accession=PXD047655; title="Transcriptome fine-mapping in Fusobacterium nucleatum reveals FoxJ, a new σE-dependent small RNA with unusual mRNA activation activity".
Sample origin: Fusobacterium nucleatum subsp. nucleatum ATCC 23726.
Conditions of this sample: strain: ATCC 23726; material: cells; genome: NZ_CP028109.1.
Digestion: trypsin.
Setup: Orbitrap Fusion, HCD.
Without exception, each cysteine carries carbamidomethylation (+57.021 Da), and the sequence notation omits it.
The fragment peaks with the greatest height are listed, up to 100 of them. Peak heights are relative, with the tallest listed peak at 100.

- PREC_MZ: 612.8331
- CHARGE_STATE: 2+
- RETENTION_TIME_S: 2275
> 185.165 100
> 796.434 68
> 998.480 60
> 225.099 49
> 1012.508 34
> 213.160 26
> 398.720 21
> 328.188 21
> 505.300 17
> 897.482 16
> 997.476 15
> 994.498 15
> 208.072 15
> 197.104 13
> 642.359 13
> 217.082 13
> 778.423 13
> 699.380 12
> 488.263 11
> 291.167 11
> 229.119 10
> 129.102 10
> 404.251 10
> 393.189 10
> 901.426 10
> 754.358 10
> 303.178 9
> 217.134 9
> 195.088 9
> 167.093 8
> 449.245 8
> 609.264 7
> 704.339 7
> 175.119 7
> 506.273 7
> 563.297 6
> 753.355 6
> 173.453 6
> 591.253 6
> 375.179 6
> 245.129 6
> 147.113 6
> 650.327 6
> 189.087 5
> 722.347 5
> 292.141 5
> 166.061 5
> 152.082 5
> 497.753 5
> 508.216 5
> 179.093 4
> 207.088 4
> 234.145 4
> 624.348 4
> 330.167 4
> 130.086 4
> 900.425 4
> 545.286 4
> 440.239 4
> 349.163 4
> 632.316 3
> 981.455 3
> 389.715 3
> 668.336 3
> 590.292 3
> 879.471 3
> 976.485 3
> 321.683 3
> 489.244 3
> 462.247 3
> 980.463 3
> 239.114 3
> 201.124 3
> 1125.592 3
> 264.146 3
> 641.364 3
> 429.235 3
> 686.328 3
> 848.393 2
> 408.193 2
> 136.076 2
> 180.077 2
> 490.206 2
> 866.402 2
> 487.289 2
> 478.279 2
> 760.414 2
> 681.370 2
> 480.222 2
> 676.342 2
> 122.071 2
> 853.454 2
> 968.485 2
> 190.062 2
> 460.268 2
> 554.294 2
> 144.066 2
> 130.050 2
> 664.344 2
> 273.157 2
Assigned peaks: 147.113 -> y1, 234.145 -> y2, 291.167 -> y3, 404.251 -> y4, 505.300 -> y5, 642.359 -> y6, 321.683 -> y6²⁺, 699.380 -> y7, 796.434 -> y8, 398.720 -> y8²⁺, 897.482 -> y9, 449.245 -> y9²⁺, 1012.508 -> y10, 1125.592 -> y11, 563.297 -> y11²⁺, 213.160 -> b2, 328.188 -> b3, 429.235 -> b4, 129.102 -> y1-H2O, 130.086 -> y1-NH3, 273.157 -> y3-H2O, 487.289 -> y5-H2O, 624.348 -> y6-H2O, 681.370 -> y7-H2O, 778.423 -> y8-H2O, 389.715 -> y8-H2O²⁺, 879.471 -> y9-H2O, 440.239 -> y9-H2O²⁺, 994.498 -> y10-H2O, 497.753 -> y10-H2O²⁺, 554.294 -> y11-H2O²⁺, 185.165 -> a2, 167.093 -> int GH-CO, 189.087 -> int DT-CO, 195.088 -> int GH, 201.124 -> int ID-CO, 217.082 -> int DT, 229.119 -> int ID, 239.114 -> int HT, 292.141 -> int PGH, 330.167 -> int IDT, 393.189 -> int TPGH, 506.273 -> int PGHTI
Candidates, best first:
1. VIDTPGHTIGSK (99%)
PTMs: none; Molecular formula: C53H89N15O18; Explained intensity: 59%; Observed mass: 1223.652 Da; Stretches of unproven order: none